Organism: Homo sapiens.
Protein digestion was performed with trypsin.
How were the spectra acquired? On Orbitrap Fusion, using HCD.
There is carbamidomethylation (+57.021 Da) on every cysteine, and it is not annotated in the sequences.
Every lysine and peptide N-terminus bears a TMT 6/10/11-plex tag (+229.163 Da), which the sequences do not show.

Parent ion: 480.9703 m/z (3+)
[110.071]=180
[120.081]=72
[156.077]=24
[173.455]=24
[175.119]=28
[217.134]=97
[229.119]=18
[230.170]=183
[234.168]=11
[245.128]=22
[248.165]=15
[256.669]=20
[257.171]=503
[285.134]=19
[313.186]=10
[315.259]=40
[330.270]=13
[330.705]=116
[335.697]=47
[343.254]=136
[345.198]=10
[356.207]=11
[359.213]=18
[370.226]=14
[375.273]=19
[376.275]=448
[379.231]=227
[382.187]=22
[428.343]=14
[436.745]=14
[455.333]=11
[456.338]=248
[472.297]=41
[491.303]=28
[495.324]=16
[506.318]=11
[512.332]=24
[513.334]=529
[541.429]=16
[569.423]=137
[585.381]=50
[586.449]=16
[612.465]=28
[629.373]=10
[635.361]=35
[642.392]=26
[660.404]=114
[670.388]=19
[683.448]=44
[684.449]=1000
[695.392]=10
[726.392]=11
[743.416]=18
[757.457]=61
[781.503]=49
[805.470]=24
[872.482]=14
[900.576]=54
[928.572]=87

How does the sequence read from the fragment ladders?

The precursor sits at m/z 480.9703 with charge 3+, so the neutral mass is 1439.889 Da.

The y-ion series, read from the C-terminus, with a start of 19.018 (water plus a proton):
y1 376.275: +357.257 = K(+229.16)
y2 513.334: +137.059 = H
y3 660.404: +147.070 = F
y4 757.457: +97.053 = P
y5 872.482: +115.025 = D
Last y -> MH+ (whole peptide): 568.41 = a stretch of undetermined residues

b series, read from the N-terminus, beginning at a proton (1.007):
b1 343.254: +342.247 = L/I with the terminal +229.16
b2 456.338: +113.084 = L/I
b3 569.423: +113.085 = L/I
b4 684.449: +115.026 = D
b5 781.503: +97.054 = P
b6 928.572: +147.069 = F
Step from the last b ion to MH+ less water: 494.31 = maybe H + K(+229.16); order not shown

This spectrum was matched to ILIDPFHK, which has a computed mass of 1439.891 Da. Telling L from I takes more than these masses.

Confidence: 0.99
Peak assignments: {"376.275": "y(1)", "513.334": "y(2)", "257.171": "y(2)^2+", "660.404": "y(3)", "330.705": "y(3)^2+", "757.457": "y(4)", "379.231": "y(4)^2+", "872.482": "y(5)", "436.745": "y(5)^2+", "343.254": "b(1)", "456.338": "b(2)", "569.423": "b(3)", "684.449": "b(4)", "781.503": "b(5)", "928.572": "b(6)", "495.324": "y(2)-H2O", "642.392": "y(3)-H2O", "315.259": "a(1)", "428.343": "a(2)", "541.429": "a(3)", "900.576": "a(6)", "217.134": "internal-PF-CO", "229.119": "internal-ID", "245.128": "internal-PF", "285.134": "internal-FH", "382.187": "internal-PFH", "110.071": "imm(H)", "120.081": "imm(F)", "230.170": "whole tag"}